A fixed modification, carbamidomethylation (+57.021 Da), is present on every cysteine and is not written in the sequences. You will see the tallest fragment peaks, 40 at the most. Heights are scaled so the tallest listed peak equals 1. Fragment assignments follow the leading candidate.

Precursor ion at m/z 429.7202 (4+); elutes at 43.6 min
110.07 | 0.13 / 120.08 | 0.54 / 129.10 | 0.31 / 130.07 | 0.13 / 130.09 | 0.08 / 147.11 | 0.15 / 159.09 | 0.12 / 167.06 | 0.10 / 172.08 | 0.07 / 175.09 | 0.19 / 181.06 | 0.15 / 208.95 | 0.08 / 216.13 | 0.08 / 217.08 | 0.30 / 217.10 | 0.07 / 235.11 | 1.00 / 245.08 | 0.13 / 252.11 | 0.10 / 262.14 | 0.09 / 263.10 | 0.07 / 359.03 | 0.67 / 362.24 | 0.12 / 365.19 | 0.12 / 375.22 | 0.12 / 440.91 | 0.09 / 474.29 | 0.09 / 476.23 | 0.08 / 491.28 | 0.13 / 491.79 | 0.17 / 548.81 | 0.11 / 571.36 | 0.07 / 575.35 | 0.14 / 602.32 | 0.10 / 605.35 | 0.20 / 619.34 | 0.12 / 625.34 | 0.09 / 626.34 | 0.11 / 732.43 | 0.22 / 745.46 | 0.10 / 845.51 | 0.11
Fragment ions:
- 147.11: y1
- 362.24: y3
- 491.28: y4
- 619.34: y5
- 732.43: y6
- 845.51: y7
- 491.79: y8++
- 548.81: y9++
- 605.35: y10++
- 263.10: b2
- 129.10: y1-H2O
- 130.09: y1-NH3
- 602.32: y5-NH3
- 235.11: a2
- 216.13: int SK
- 217.08: int ES
- 245.08: int DE
- 252.11: int NH
- 365.19: int LNH
- 110.07: imm(H)
- 120.08: imm(F)
Rank 1: DFDELNHILQESKK, 99%
Calculated mass: 1714.8526 Da
Matched intensity: 63%
Bonds covered: 10 of 13
Source protein: Uncharacterized protein C8orf34 (C8orf34, Q49A92)
Residues: 222-235
Protein's organism: Homo sapiens

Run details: The sample analysed here came from Homo sapiens. Proteolysis was carried out with trypsin. Fragmentation mode: HCD.